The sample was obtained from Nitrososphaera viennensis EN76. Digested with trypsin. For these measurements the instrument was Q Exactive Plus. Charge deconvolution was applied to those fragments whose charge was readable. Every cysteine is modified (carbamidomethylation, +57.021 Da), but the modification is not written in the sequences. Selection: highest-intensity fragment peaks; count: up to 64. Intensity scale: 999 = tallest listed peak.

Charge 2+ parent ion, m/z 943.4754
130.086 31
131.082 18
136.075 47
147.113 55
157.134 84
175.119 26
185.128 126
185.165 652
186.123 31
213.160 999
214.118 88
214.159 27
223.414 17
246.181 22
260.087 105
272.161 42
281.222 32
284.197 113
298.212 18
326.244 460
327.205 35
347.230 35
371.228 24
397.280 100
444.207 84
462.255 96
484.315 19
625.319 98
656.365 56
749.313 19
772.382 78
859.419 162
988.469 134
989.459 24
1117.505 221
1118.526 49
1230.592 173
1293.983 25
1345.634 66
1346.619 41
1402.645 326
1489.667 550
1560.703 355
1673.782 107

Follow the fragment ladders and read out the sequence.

For precursor m/z 943.4754 and charge 2+: neutral mass 1884.936 Da.

y ladder, read from the C-terminal end, beginning with water plus a proton (19.018):
y1 147.113: +128.095 = K
y2 246.181: +99.068 = V
y3 347.230: +101.049 = T
y4 462.255: +115.025 = D
y5 625.319: +163.064 = Y
y6 772.382: +147.063 = F
y7 859.419: +87.037 = S
y8 988.469: +129.050 = E
y9 1117.505: +129.036 = E
y10 1230.592: +113.087 = L/I
y11 1345.634: +115.042 = D
y12 1402.645: +57.011 = G
y13 1489.667: +87.022 = S
y14 1560.703: +71.036 = A
y15 1673.782: +113.079 = L/I
What remains between the final y ion and the whole peptide (MH+)? 212.16 = maybe L/I + V; order not shown

Here is the b series, read from the N-terminus and starting from a proton (1.007):
b2 213.160: +212.153 = maybe L/I + V; order not shown
b3 326.244: +113.084 = L/I
b4 397.280: +71.036 = A
b5 484.315: +87.035 = S
b7 656.365: +172.050 = maybe D + G; order not shown

These steps get as far as [gap 212.153]LASGDLEESFYDTVK, leaving the gaps open. I and L are not distinguished.

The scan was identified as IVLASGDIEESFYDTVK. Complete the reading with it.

IV accounts for the 212.153 gap (calc. 212.152).
Peptide mass: 1884.936 Da (calculated).

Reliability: 99%
Peak annotations:
m/z 147.113: y1
m/z 246.181: y2
m/z 347.230: y3
m/z 462.255: y4
m/z 625.319: y5
m/z 772.382: y6
m/z 859.419: y7
m/z 988.469: y8
m/z 1117.505: y9
m/z 1230.592: y10
m/z 1345.634: y11
m/z 1402.645: y12
m/z 1489.667: y13
m/z 1560.703: y14
m/z 1673.782: y15
m/z 213.160: b2
m/z 326.244: b3
m/z 397.280: b4
m/z 484.315: b5
m/z 656.365: b7
m/z 130.086: y1-NH3
m/z 185.165: a2
m/z 157.134: int. LA-CO
m/z 185.128: int. LA
m/z 260.087: int. SGD
m/z 272.161: int. LAS
m/z 284.197: int. VLA
m/z 371.228: int. VLAS
m/z 136.075: immonium Y